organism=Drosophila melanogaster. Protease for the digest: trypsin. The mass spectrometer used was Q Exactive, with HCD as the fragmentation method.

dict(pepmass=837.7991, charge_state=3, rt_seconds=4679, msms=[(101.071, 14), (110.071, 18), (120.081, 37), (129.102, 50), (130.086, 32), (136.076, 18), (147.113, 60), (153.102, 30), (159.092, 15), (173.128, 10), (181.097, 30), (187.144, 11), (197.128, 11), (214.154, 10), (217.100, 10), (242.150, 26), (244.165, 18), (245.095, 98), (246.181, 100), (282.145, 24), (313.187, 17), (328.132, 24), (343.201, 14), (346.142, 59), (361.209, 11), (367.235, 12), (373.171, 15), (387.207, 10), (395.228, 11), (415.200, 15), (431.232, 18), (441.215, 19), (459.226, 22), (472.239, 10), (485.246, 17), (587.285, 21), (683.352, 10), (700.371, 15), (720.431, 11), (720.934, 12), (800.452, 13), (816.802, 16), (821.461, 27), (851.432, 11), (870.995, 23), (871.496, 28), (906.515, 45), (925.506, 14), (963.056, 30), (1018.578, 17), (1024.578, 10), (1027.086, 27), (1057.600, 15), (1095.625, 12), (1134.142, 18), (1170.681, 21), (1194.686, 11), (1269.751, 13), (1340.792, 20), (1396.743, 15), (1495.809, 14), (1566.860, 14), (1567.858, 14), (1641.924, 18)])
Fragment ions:
  147.113 y1 +K
  246.181 y2 +V
  361.209 y3 +D
  800.452 y8
  1057.600 y10 +TR
  1170.681 y11 +L
  1269.751 y12 +V
  1340.792 y13 +A
  720.431 y14 2+ +V
  1641.924 y16 +SD
  821.461 y16 2+
  870.995 y17 2+ +V
  906.515 y18 2+ +A
  963.056 y19 2+ +L
  1027.086 y20 2+ +Q
  1134.142 y22 2+ +TI
  245.095 b2 +PM[Oxidation]
  346.142 b3 +T
  459.226 b4 +I
  587.285 b5 +Q
  700.371 b6 +L
  129.102 y1-H2O
  130.086 y1-NH3
  343.201 y3-H2O
  1018.578 y20-NH3 2+
  181.097 b2-CH4SO
  282.145 b3-CH4SO
  328.132 b3-H2O
  395.228 b4-CH4SO
  441.215 b4-H2O
  217.100 a2
  431.232 a4
  197.128 internal-PV
  214.154 internal-IQ-CO
  242.150 internal-IQ
  313.187 internal-QLA
  373.171 internal-AVSD
  101.071 Q immonium
  720.934 y14 2+ 13C
  871.496 y17 2+ 13C
Candidate peptides:
#1 PM[Oxidation]TIQLAVSDVAVLTRPVAATDVK (90%)
#2 P[Oxidation]MTIQLAVSDVAVLTRPVAATDVK (5%)
Localization is not certain.
Mods: oxidation on M2 | Elemental formula: C110H191N29O35S | Calculated mass: 2510.3778 Da | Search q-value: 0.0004 | Source protein: LD24793p (Ref1, Q9V3E7) | Protein positions: 178-201 | Taxon: Drosophila melanogaster | Residues whose order the peaks leave open: P1-M2, S9-D10, T15-R16, P17-T21